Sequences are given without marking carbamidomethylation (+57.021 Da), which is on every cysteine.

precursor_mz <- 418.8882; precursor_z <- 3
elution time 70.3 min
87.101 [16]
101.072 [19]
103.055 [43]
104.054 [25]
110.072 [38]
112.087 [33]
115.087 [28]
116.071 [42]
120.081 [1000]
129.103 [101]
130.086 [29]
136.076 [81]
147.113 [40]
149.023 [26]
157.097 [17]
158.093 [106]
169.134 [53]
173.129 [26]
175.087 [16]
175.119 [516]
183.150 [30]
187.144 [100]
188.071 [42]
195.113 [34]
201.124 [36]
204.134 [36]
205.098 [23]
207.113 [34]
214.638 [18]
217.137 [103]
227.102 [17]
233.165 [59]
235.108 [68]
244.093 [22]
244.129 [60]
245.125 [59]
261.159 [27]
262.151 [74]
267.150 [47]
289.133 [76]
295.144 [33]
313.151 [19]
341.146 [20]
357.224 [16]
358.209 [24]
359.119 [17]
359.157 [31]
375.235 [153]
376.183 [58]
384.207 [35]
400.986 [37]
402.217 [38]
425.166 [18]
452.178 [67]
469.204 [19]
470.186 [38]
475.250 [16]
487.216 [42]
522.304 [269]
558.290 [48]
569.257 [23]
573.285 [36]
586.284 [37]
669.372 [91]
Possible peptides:
1. KDDQVFFLSR (near certain, 99%)
Elemental formula: C57H87N15O17; Calculated monoisotopic mass: 1253.6404 Da; Error: +1.9 ppm; Bonds covered: 8 of 9; Observed mass: 1253.643 Da; Stretches of unproven order: K1-D2
Annotation: 101.072 immonium Q | 112.087 immonium R-NH3 | 120.081 immonium F | 158.093 y1-NH3 | 173.129 LS-CO internal | 175.119 y1 | 201.124 LS internal | 227.102 b2-NH3 | 233.165 FL-CO internal | 235.108 b4-H2O++ | 244.093 DQ internal | 244.129 b2 | 245.125 y2-NH3 | 261.159 FL internal | 262.151 y2 | 267.150 FF-CO internal | 295.144 FF internal | 341.146 b3-H2O | 357.224 y3-H2O | 358.209 y3-NH3 | 359.119 DDQ internal | 359.157 b3 | 375.235 y3 | 469.204 b4-H2O | 470.186 b4-NH3 | 487.216 b4 | 522.304 y4 | 558.290 a5 | 569.257 b5-NH3 | 586.284 b5 | 669.372 y5

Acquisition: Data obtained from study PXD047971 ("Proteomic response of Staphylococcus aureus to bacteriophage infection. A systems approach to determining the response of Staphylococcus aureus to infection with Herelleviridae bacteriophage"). The sample is from Staphylococcus aureus. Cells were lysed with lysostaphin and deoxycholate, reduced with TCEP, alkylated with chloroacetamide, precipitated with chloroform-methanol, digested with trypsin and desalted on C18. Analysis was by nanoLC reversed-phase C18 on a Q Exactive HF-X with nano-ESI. Sample details: strain: SA191REV (sequence type 239); material: cells; medium: LB. Protein digestion was performed with trypsin.